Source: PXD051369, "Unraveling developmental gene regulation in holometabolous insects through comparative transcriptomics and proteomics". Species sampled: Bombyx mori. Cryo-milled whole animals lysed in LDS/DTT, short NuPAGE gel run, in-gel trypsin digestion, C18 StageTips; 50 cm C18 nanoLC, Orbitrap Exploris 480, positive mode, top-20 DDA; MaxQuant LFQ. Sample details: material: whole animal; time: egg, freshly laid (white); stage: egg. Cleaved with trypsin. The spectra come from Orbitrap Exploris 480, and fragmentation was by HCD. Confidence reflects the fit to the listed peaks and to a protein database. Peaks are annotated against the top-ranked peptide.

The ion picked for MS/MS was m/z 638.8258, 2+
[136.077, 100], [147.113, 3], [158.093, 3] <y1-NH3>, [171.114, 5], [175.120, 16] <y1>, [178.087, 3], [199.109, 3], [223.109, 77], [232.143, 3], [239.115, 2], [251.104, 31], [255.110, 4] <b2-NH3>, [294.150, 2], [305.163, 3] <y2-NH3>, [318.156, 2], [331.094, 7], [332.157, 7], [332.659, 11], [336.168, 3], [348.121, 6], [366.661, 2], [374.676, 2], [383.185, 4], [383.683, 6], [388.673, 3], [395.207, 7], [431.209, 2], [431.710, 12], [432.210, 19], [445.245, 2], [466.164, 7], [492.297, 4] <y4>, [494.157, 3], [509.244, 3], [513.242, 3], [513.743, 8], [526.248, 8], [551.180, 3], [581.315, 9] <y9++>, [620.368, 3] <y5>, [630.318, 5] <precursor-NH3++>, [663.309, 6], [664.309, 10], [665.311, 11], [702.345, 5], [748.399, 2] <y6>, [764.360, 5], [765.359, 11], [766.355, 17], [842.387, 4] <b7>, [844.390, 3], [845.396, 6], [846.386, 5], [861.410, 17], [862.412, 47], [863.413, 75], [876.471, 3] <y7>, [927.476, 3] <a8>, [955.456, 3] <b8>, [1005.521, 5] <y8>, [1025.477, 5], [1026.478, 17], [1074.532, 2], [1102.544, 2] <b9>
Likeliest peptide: DREQQQGLFR
ID confidence: 90%
Mods: none
Elemental formula: C53H85N19O18
Mass error: +4.0 ppm
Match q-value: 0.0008
Precursor neutral mass: 1275.637 Da
Stretches of unproven order: none